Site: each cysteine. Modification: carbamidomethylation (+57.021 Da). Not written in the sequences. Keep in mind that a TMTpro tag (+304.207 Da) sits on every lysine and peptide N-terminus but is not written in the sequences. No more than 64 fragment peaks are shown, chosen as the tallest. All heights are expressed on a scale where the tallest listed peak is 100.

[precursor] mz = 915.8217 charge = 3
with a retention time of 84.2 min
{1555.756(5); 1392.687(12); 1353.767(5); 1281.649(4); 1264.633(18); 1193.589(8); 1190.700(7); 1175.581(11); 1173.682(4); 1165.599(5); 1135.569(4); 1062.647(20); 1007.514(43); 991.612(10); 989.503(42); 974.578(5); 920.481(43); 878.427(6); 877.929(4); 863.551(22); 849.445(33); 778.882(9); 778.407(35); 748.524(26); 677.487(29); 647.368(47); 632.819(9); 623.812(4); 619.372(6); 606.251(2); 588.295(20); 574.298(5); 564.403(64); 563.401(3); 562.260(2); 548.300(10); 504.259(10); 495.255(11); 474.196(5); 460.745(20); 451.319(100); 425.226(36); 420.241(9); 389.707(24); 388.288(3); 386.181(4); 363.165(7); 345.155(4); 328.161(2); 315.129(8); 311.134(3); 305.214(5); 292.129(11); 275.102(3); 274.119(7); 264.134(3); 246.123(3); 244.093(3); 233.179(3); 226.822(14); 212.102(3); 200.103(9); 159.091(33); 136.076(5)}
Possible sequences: {"DAGVMAASWAQYQAQDALIK": "99%"}
Modified residues: only the fixed ones
Elemental formula: C110[13C]14H195N27[15N]4O36S
Bond coverage: 18 of 19
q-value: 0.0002
Order not shown by the fragments: A2-G3
Peaks accounted for: 136.076 is immonium Y | 159.091 is immonium W | 200.103 is internal-AQ | 244.093 is internal-QD | 246.123 is internal-SW-CO | 264.134 is internal-QY-CO | 274.119 is internal-SW | 292.129 is internal-QY | 305.214 is intact tag | 315.129 is internal-AQD | 328.161 is internal-QAQ | 345.155 is internal-ASW | 363.165 is internal-AQY | 386.181 is internal-WAQ | 420.241 is b1 | 451.319 is y1 | 548.300 is b3 | 564.403 is y2 | 619.372 is a4 | 647.368 is b4 | 677.487 is y3 | 748.524 is y4 | 778.407 is b5 | 849.445 is b6 | 863.551 is y5 | 920.481 is b7 | 974.578 is y6-NH3 | 989.503 is b8-H2O | 991.612 is y6 | 1007.514 is b8 | 1062.647 is y7 | 1165.599 is a9 | 1173.682 is y8-NH3 | 1175.581 is b9-H2O | 1190.700 is y8 | 1193.589 is b9 | 1264.633 is b10 | 1353.767 is y9 | 1392.687 is b11 | 1555.756 is b12

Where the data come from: The digest was prepared with trypsin. Source instrument: Orbitrap Fusion Lumos.